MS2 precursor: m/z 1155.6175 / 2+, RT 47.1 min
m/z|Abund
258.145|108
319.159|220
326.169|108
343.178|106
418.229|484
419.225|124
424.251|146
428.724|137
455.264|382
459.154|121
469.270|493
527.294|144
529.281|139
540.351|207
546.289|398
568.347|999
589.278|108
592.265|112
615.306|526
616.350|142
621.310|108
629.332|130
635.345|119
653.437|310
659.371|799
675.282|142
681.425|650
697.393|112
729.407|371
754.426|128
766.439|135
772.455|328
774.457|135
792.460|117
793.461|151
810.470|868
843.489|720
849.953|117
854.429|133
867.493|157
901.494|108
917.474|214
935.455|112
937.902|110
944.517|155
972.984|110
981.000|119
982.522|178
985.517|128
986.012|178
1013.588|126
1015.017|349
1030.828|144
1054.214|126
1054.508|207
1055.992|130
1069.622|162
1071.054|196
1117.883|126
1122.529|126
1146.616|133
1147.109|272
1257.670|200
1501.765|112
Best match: LGIGQVIEGWDEGIALLQVGDK 0.99
Modifications: none | Theoretical neutral mass: 2309.2267 Da | Mass error: -2.7 ppm | Share of listed intensity explained: 55% | Cleavages seen: 14 of 21 | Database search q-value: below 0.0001 | Measured neutral mass: 2309.220 Da
Explained peaks: 319.159 y_3 | 418.229 y_4 | 546.289 y_5 | 659.371 y_6 | 772.455 y_7 | 843.489 y_8 | 1013.588 y_10 | 1257.670 y_12 | 629.332 y_12^2+ | 985.517 y_18^2+ | 469.270 b_5 | 568.347 b_6 | 681.425 b_7 | 810.470 b_8 | 867.493 b_9 | 792.460 b_8-H2O | 793.461 b_8-NH3 | 540.351 a_6 | 653.437 a_7 | 1146.616 p-H2O^2+ | 1147.109 p-NH3^2+ | 986.012 y_18^2+ M+1

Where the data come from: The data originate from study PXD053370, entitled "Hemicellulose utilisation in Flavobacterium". Sampled organism(s): Flavobacterium sp. F52. Digestion enzyme: trypsin. Instrument for these spectra: Orbitrap Fusion.